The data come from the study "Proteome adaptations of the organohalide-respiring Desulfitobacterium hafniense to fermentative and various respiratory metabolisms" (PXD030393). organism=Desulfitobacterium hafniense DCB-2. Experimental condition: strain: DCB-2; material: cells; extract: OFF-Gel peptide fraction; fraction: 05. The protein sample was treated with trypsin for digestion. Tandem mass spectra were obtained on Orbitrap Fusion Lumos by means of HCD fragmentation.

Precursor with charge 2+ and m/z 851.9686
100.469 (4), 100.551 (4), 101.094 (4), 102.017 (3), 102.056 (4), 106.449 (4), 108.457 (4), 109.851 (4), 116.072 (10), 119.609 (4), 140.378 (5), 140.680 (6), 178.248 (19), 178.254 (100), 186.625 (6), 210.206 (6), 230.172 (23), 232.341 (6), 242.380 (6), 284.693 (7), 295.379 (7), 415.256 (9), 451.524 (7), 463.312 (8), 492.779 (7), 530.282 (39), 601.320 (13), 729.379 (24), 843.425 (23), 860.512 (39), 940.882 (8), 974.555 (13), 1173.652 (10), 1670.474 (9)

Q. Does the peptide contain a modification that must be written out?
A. Affirmative: a TMT 6/10/11-plex tag on the N-terminus and a TMT 6/10/11-plex tag on K13.

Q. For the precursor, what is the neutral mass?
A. (m/z − 1.00728) × 2 = 1701.923 Da.

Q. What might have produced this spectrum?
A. [+229.1629]-QGDAQNPGTAASK[+229.1629]
Reliability: 99%

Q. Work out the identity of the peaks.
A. 230.172: whole tag; 415.256: b(2); 463.312: y(2); 530.282: b(3); 601.320: b(4); 729.379: b(5); 843.425: b(6); 860.512: y(7); 974.555: y(8); 1173.652: y(10)

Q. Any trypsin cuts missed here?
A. No missed sites.